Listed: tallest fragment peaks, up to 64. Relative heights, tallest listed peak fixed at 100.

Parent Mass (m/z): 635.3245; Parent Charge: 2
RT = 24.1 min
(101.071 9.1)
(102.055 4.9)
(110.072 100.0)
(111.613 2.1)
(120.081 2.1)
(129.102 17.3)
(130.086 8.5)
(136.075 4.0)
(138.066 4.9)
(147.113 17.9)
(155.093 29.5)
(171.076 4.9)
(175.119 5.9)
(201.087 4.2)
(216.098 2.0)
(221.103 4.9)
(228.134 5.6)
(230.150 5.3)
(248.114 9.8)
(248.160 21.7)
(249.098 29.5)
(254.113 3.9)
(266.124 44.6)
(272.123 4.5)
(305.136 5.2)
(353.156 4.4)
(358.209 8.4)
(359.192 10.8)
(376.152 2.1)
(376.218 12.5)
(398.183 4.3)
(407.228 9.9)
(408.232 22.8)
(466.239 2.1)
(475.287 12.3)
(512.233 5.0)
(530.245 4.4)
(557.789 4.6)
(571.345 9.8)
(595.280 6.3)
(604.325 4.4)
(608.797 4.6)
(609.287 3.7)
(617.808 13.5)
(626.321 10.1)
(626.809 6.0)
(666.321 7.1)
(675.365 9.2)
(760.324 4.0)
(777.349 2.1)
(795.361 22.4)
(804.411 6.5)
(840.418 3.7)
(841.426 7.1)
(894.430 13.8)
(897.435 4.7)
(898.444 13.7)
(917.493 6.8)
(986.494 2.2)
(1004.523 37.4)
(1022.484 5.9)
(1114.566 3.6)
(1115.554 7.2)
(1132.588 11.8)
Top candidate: HQSLEAEVQTK (99%)
Molecular formula: C53H88N16O20
Theoretical neutral mass: 1268.6361 Da
Intensity explained: 73%
Observed mass: 1268.634 Da
Order not fixed by the main ion series: none
Identified fragments:
immonium H	110.072
b2	266.124
y9	1004.523
b2-NH3	249.098
b7	795.361
y2	248.160
y1	147.113
y1-H2O	129.102
b8	894.430
y3	376.218
y4	475.287
y10	1132.588
y3-NH3	359.192
prec-H2O^2+	626.321
b2-H2O	248.114
y6	675.365
immonium Q	101.071
y1-NH3	130.086
y3-H2O	358.209
y10-NH3	1115.554
b6	666.321
y8	917.493
y7	804.411
b5	595.280
prec-NH3^2+	626.809
b9	1022.484
int(VQ)	228.134
y2-H2O	230.150
immonium E	102.055
y10-H2O^2+	557.789
y5	604.325
b3	353.156
b7^2+	398.183
int(EA)	201.087
y10-H2O	1114.566
b7-H2O	777.349
b4	466.239
int(QS)	216.098

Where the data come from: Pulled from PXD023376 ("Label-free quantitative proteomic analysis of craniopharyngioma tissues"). Sample organism: Homo sapiens. Sample conditions: material: tumor tissue; clinical group: adamantinomatous craniopharyngioma. Proteins were subjected to digestion with trypsin. Instrument and fragmentation method: Q Exactive Plus, HCD.